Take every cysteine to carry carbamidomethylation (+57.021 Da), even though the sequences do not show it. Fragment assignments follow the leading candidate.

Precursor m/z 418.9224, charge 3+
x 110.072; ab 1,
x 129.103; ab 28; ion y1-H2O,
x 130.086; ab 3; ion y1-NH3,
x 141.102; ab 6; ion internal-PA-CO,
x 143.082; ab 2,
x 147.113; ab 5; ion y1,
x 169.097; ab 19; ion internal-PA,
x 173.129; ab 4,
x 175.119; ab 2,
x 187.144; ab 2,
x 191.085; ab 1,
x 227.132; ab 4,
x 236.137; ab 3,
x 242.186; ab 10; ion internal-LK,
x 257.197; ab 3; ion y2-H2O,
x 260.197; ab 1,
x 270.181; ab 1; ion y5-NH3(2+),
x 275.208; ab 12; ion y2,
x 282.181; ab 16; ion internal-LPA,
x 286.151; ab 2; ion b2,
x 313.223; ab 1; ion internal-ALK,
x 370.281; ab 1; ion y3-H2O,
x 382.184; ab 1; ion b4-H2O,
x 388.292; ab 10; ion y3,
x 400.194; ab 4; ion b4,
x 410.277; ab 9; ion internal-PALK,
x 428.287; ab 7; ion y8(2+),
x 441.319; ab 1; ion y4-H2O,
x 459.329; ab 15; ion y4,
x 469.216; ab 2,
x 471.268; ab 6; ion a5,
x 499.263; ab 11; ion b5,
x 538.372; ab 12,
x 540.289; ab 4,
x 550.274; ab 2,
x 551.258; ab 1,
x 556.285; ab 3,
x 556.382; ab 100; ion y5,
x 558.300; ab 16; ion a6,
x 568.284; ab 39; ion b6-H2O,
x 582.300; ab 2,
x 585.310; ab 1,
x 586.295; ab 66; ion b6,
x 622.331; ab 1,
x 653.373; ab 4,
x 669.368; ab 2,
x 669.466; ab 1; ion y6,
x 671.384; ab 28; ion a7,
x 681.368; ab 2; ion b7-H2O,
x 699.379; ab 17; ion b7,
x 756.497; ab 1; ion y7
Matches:
#1 ERGGVSLPALKK | 0.99
Error: -0.2 ppm | Matched intensity: 89% | Cleavages seen: 9 of 11 | Neutral mass: 1253.745 Da | Order taken from the database: E1-R2

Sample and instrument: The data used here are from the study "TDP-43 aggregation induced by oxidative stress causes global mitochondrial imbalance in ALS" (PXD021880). Derived from Mus musculus. Proteins were cut into peptides with trypsin. The experiment used Q Exactive HF as its mass spectrometer. Fragments with a clear isotope pattern were recalculated as singly charged ions.